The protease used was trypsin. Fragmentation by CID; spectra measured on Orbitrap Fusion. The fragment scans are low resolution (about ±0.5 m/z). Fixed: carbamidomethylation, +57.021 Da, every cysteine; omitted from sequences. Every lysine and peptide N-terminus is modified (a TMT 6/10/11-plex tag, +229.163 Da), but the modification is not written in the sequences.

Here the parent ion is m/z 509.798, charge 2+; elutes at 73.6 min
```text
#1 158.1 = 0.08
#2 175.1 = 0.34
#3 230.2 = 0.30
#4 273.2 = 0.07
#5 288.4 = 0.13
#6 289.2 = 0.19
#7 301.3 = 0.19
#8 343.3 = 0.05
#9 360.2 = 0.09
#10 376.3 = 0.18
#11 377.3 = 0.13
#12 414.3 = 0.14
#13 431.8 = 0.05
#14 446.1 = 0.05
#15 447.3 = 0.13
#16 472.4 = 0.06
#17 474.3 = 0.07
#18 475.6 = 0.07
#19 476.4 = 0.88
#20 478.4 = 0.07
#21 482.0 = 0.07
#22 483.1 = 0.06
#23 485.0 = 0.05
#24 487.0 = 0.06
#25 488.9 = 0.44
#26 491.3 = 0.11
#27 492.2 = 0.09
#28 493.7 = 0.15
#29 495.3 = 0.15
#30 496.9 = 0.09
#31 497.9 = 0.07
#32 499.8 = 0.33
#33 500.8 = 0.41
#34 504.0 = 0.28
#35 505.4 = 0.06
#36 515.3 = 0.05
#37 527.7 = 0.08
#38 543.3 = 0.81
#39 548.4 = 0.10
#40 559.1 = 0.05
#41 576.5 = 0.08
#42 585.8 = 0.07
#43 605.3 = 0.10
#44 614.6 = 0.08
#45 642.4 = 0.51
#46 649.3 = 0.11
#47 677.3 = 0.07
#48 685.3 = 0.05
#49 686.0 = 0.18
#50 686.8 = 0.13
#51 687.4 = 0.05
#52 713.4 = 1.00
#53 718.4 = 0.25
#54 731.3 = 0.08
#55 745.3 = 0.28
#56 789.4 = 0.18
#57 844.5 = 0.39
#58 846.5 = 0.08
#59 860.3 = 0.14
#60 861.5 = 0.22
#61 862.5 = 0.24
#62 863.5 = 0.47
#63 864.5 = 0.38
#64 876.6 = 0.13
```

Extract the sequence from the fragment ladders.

The precursor is at m/z 509.798, its charge is 2+, and its neutral mass is 1017.581 Da.

Beginning at water plus a proton (19.018), read the y ions from the C-terminus:
y1 175.1: +156.1 = R
y? 476.4: +301.3 = possibly D + W
y? 605.3: +128.9 = E
y? 718.4: +113.1 = L/I
Beyond the last y ion, up to the whole peptide (MH+): 300.2 = A with the terminal +229.16

The b-ion series, read from the N-terminus, with a start of 1.007 (one proton):
b1 301.3: +300.3 = A with the terminal +229.16
b2 414.3: +113.0 = L/I
b3 543.3: +129.0 = E
b4 642.4: +99.1 = V
b5 713.4: +71.0 = A
b6 844.5: +131.1 = M
The whole peptide (MH+ - H2O) lies 156.1 above the last b ion, matching R

The match is ALEVAMR (calculated mass 1017.584 Da). Telling L from I takes more than these masses.

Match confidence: 99%
Annotation:
ion	m/z
y1-NH3	158.1
y1	175.1
a1	273.2
y2-NH3	289.2
b1	301.3
b2	414.3
y4	476.4
precursor-H2O 2+	500.8
a3	515.3
b3	543.3
y5	605.3
b4	642.4
b5	713.4
y6	718.4
b6	844.5